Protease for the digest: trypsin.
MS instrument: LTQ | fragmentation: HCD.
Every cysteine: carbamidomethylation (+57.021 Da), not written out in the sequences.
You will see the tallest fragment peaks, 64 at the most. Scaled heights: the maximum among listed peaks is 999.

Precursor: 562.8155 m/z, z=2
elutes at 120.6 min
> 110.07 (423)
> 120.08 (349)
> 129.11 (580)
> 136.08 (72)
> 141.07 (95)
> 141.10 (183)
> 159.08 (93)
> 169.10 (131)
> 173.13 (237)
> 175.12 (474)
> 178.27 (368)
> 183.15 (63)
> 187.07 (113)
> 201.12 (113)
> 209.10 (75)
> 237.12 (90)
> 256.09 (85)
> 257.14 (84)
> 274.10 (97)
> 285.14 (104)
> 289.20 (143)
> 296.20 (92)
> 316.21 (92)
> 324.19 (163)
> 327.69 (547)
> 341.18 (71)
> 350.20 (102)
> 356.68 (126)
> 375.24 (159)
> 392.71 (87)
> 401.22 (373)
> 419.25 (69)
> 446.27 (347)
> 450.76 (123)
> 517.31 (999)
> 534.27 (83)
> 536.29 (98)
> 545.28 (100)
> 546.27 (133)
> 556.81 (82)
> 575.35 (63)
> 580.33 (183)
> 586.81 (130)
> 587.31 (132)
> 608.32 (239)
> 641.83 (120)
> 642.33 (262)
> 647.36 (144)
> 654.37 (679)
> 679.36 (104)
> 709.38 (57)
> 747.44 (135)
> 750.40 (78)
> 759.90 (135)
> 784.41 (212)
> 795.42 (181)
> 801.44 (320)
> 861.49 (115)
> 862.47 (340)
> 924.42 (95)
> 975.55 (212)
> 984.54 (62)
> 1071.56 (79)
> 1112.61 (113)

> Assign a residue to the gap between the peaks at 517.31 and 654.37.
Taking the difference yields 137.06, in agreement with histidine (H), residue mass 137.06.

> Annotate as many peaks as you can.
y1 +R 175.12; y3 +SL 375.24; y4 +A 446.27; y5 +A 517.31; y6 +H 654.37; y6 2+ 327.69; y7 +F 801.44; y7 2+ 401.22; y8 2+ +V 450.76; b3 +(-17.03)-QLV 324.19; b5 +FH 608.32; b6 +A 679.36; b7 +A 750.40; y7-NH3 784.41; y7-NH3 2+ 392.71; a3 296.20; a5 580.33; internal AS-H2O 141.07; internal AS 159.08; internal SL-CO 173.13; internal SL 201.12; internal HA 209.10; internal FH-CO 257.14; internal FH 285.14; H immonium 110.07; F immonium 120.08

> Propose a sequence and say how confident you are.
(-17.03)-QLVFHAASLR
Probability: 0.99
Next best: none in contention
Likely also present: ADSLQTSSLHLDMLR/3 at m/z 562.95, with b2 187.07; b3 274.10; y3 419.25; y4 534.27; y5 647.36; y8 984.54; y9 1071.56